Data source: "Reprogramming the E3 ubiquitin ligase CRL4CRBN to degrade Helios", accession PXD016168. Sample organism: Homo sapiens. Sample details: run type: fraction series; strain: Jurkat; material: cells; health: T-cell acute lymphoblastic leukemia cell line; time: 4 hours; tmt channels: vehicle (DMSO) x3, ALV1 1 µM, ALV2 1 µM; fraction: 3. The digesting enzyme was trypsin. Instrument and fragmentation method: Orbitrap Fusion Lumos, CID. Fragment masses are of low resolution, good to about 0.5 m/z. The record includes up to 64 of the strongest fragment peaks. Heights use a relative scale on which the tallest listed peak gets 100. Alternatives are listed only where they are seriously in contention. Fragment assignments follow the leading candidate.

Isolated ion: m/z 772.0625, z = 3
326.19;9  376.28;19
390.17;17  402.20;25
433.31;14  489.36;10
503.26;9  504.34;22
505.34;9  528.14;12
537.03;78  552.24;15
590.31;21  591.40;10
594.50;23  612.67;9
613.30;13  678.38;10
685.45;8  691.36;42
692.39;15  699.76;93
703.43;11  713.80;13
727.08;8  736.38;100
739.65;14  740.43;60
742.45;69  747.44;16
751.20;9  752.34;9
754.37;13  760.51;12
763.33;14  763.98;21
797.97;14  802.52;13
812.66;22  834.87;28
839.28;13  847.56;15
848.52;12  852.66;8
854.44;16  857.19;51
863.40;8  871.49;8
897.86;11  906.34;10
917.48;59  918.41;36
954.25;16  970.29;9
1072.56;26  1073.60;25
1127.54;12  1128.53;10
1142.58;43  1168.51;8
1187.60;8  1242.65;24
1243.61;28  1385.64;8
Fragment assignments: 390.17 = y3 +SQR, 503.26 = y4 +L, 703.43 = y6 +LS, 847.56 = y8 +GS, 1072.56 = y10 +PQ, 537.03 = y10++, 1187.60 = y11 +D, 594.50 = y11++, 699.76 = y13++ +PL, 763.98 = y14++ +E, 812.66 = y15++ +P, 691.36 = b5, 917.48 = b7 +PE, 1127.54 = b9 +PL, 1242.65 = b10 +D, 685.45 = y6-H2O, 590.31 = y5 or b4, 692.39 = b5 isotope, 918.41 = b7 isotope, 1128.53 = b9 isotope
Sequence: [TMT6plex]-SDTGTPEPLDPQGSLSLSQR
Chance of being right: 0.99
Modified residues: a TMT 6/10/11-plex tag on the N-terminus | Molecular formula: C94[13C]4H161N26[15N]O37 | Mass error: +0.2 ppm | Taxon: Homo sapiens